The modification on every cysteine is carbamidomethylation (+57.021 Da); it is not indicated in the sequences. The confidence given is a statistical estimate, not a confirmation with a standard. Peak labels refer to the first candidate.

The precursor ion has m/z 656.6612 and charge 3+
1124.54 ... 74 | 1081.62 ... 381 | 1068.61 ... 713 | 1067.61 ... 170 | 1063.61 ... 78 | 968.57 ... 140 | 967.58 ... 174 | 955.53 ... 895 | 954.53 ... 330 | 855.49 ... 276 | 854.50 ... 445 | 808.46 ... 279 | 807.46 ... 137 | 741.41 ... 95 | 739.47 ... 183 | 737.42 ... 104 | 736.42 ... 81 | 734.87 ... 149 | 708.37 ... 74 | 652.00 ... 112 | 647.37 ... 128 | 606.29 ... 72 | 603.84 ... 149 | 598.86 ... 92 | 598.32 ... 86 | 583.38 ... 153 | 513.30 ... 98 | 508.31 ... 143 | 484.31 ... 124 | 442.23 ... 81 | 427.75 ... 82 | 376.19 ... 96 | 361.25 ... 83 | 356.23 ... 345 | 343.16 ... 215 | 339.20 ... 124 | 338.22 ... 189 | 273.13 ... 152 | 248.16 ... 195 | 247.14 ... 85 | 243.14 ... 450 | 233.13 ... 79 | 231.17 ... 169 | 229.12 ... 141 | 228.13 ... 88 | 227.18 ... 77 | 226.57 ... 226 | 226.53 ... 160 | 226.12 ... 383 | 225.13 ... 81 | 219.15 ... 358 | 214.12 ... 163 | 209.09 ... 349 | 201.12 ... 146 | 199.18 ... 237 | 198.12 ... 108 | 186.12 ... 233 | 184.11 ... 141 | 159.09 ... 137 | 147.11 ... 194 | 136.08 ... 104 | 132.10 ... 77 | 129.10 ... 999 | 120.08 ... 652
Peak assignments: y1 = 147.11, y9 = 1124.54, b2 = 247.14, b3 = 376.19, y1-18 = 129.10, a2 = 219.15, imm. F = 120.08, imm. Y = 136.08
Call: FVEFIAHEENYLSELK [35%]

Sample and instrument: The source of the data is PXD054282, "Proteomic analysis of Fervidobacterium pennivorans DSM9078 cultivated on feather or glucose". The origin of the sample is Fervidobacterium pennivorans DSM 9078. Experimental condition: strain: DSM 9078; genome: CP003260. The protease here was trypsin. Instrument of acquisition: Orbitrap Exploris 480.